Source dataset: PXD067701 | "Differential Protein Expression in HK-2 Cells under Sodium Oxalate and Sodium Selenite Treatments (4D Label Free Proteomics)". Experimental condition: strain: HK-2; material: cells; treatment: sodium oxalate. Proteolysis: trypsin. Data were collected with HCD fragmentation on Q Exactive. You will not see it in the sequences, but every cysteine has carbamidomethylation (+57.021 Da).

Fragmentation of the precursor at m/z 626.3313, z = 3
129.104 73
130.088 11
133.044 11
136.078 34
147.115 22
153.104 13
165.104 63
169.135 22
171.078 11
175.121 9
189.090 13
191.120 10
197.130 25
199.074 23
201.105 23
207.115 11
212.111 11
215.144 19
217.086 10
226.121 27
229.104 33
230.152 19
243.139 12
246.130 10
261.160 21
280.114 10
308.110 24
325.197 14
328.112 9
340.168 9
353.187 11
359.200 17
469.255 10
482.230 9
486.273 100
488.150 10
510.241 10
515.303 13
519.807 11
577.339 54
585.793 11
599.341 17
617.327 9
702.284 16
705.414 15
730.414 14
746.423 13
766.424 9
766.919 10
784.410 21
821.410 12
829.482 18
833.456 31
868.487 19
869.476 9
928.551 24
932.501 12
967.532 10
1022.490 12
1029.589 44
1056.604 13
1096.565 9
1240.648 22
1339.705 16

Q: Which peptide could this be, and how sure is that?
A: ESECITKPVSFLPQNK 99%

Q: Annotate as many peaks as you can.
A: 147.115 y1, 261.160 y2, 486.273 y4, 599.341 y5, 746.423 y6, 833.456 y7, 1029.589 y9, 515.303 y9 2+, 766.424 y13 2+, 217.086 b2, 129.104 y1-H2O, 130.088 y1-NH3, 469.255 y4-NH3, 199.074 b2-H2O, 328.112 b3-H2O, 488.150 b4-H2O, 702.284 b6-H2O, 189.090 a2, 340.168 internal PQN, 133.044 imm(C(cam)), 766.919 y13 2+ isotope

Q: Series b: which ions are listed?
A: b2.

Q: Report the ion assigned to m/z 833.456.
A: You are looking at y7 at m/z 833.456, which corresponds to the last 7 residues (SFLPQNK), charge 1+.

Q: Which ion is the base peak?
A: At m/z 486.273: y4, corresponding to the last 4 residues (PQNK), charge 1+.